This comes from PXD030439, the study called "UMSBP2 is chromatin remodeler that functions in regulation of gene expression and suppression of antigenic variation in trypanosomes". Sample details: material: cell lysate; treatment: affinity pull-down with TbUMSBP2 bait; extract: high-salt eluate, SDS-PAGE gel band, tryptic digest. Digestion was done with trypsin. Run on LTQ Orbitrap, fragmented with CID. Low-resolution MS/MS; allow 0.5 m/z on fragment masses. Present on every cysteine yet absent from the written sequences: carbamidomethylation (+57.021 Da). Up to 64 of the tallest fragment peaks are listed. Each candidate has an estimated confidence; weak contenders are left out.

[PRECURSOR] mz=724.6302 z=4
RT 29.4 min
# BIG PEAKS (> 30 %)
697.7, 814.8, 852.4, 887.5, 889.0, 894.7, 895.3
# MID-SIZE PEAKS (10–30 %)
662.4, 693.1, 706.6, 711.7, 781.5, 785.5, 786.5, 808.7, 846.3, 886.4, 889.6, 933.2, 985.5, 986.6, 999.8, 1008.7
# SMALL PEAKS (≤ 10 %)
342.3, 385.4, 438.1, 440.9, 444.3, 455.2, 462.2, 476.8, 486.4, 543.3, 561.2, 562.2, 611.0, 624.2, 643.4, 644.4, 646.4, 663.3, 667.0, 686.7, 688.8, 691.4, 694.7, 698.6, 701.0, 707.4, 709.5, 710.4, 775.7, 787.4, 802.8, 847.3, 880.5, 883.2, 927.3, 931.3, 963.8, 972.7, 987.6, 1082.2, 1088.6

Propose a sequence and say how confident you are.
VNQIVEIRPGQVHTQTGGTFSCTPLR (0.99)

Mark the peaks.
814.8 -> y22+++; 852.4 -> y23+++; 895.3 -> y16++; 933.2 -> y25+++; 886.4 -> y16-H2O++; 786.5 -> b14++; 781.5 -> y21+++ or y14++; 999.8 -> b19-H2O++; 1008.7 -> b19++; 646.4 -> y5; 972.7 -> y18++; 486.4 -> y4; 1082.2 -> b20++; 385.4 -> y3; 476.8 -> b8++; 880.5 -> y7; 455.2 -> b4; 1088.6 -> b10-H2O

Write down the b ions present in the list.
b4, b8, b14, b19 and b20.

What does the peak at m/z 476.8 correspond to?
The annotation at m/z 476.8 is b8++, which stands for the first 8 residues (VNQIVEIR), charge 2+.

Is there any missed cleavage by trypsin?
No missed sites.

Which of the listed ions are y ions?
y3, y4, y5, y7, y16, y18, y22, y23 and y25.